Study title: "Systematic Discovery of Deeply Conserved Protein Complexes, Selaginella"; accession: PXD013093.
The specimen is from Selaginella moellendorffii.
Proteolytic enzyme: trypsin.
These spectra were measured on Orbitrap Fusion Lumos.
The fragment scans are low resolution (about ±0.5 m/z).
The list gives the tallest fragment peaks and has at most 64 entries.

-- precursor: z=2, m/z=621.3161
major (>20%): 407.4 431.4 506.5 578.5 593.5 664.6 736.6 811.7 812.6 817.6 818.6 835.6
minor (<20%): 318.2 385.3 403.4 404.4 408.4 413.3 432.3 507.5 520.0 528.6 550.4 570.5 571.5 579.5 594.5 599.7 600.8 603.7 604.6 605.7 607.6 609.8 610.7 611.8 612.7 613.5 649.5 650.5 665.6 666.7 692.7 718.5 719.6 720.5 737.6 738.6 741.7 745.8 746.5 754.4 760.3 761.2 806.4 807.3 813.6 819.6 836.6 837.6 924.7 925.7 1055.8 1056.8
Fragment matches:
y3 407.4
y4 506.5
y5 593.5
y6 664.6
y7 811.7
y8 924.7
y9 1055.8
y9^2 528.6
b3 318.2
b4 431.4
b5 578.5
b6 649.5
b7 736.6
b8 835.6
b4-H2O 413.3
b7-H2O 718.5
b8-H2O 817.6
a4 403.4
a5 550.4
p-H2O^2 612.7
y3 13C 408.4
b4 13C 432.3
y4 13C 507.5
b5 13C 579.5
y5 13C 594.5
b6 13C 650.5
y6 13C 665.6
y7 13C 812.6
b8-H2O 13C 818.6
b8 13C 836.6
Ranking:
1) ADMIFASVPYK: 99%
Chemical formula: C58H88N12O16S; Theoretical neutral mass: 1240.6162 Da; Mass error: +1.2 ppm; Explained intensity: 75%; Bonds covered: 7 of 10; Observed mass: 1240.618 Da